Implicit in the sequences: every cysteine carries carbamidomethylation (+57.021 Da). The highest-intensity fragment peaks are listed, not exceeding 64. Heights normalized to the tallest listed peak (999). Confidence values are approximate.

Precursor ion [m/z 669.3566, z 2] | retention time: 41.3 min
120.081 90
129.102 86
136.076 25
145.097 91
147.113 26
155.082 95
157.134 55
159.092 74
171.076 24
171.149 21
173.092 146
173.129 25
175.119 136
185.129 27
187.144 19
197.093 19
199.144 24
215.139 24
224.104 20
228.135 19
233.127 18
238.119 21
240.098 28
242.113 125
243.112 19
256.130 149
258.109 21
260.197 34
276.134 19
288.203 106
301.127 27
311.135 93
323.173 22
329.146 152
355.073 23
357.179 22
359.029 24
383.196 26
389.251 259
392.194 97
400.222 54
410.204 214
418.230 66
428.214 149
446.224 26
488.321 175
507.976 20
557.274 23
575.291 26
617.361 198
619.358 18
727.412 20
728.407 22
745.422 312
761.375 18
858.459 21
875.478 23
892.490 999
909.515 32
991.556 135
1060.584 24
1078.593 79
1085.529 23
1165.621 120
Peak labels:
175.119	y1+ +R
288.203	y2+ +L
389.251	y3+ +T
488.321	y4+ +V
617.361	y5+ +E
745.422	y6+ +Q
892.490	y7+ +F
991.556	y8+ +V
1078.593	y9+ +S
1165.621	y10+ +S
173.092	b2+ +AT
446.224	b5+ +SSV
727.412	y6-H2O+
1060.584	y9-H2O+
155.082	b2-H2O+
242.113	b3-H2O+
329.146	b4-H2O+
428.214	b5-H2O+
145.097	a2+
418.230	a5+
187.144	int TL-CO
215.139	int TL
240.098	int QE-H2O
258.109	int QE
276.134	int FQ
357.179	int QEV
120.081	imm(F)
Match: ATSSVFQEVTLR
Est. probability: 99%
Mods: none; Molecular formula: C58H96N16O20; Precursor error: -0.0 ppm; Cleavages seen: 10 of 11

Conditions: Origin (species): Homo sapiens. MS/MS fragmentation: HCD.